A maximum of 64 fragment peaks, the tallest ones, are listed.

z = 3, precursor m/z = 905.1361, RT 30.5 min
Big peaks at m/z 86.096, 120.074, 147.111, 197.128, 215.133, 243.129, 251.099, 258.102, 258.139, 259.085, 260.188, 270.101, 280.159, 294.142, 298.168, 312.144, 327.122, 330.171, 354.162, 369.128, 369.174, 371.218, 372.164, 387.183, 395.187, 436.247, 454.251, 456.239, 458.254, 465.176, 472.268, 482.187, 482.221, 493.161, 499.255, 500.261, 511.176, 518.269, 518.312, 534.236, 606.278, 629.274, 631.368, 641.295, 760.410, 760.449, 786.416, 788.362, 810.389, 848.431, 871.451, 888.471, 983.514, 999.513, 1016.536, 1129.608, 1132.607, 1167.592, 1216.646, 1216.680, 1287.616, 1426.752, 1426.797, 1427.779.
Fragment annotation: 147.11 y1; 631.37 y5; 888.47 y7; 1016.54 y8; 1129.61 y9; 1216.65 y10; 1426.80 y12; 848.43 y15++; 330.17 b3; 387.18 b4; 760.41 b7; 1287.62 b13; 871.45 y7-NH3; 999.51 y8-NH3; 500.26 y8-NH3++; 369.17 b4-H2O; 499.26 int. LQQE; 86.10 imm. L/I
Best candidate: EISGIFLSNGPGDPLSLQQEIEEIK
Reliability: 90%
PTMs: none
Elemental formula: C120H193N29O42
Monoisotopic mass: 2712.3858 Da
Precursor error: +0.3 ppm
Explained intensity: 35%
Bonds covered: 11 of 24
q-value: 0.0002
Protein: Carbamoyl phosphate synthase small chain (carA, A0AB36KB58)
Position in protein: 231-255
Species: Helicobacter pylori
Residues the ladder does not order: E1-S3, I5-L7, S8-G10, P11-D13, P14-L15, Q19-E20, I21-I24

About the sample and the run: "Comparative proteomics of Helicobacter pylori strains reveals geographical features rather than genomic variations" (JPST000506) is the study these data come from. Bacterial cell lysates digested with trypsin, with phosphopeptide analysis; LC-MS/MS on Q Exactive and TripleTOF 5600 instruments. Recorded for this sample: organism: Helicobacter pylori. For digestion, trypsin was used.